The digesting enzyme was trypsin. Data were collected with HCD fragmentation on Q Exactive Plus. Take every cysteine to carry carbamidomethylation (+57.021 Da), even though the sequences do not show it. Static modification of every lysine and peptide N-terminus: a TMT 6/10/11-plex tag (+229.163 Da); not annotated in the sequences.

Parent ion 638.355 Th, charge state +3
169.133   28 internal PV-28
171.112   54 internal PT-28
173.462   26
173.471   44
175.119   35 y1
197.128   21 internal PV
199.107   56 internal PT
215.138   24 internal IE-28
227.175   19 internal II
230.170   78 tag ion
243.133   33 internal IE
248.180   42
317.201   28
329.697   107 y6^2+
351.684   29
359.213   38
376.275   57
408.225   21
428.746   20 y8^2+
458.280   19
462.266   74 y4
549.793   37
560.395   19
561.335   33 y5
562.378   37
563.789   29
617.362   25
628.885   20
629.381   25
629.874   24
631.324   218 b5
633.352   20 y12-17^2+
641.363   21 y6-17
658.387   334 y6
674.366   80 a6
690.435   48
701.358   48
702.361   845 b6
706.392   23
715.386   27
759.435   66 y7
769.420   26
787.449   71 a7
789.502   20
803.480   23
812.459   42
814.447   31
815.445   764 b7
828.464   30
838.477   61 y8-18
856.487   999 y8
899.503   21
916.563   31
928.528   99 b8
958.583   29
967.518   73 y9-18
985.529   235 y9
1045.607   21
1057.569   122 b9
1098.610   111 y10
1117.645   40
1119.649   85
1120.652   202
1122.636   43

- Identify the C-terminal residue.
  Arginine, i.e. R.

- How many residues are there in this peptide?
  Its length is 17 residues.

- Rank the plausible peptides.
    AEGSGAIIEPTPVTSVR 0.99

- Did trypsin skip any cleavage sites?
  No missed cleavages.

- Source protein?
  ARF GTPase activator-like protein (CTHT_0038820, G0S3T9, Chaetomium thermophilum), residues 306 to 322.

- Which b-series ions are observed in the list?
  b5, b6, b7, b8 and b9.

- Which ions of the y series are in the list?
  y1, y4, y5, y6, y7, y8, y9 and y10.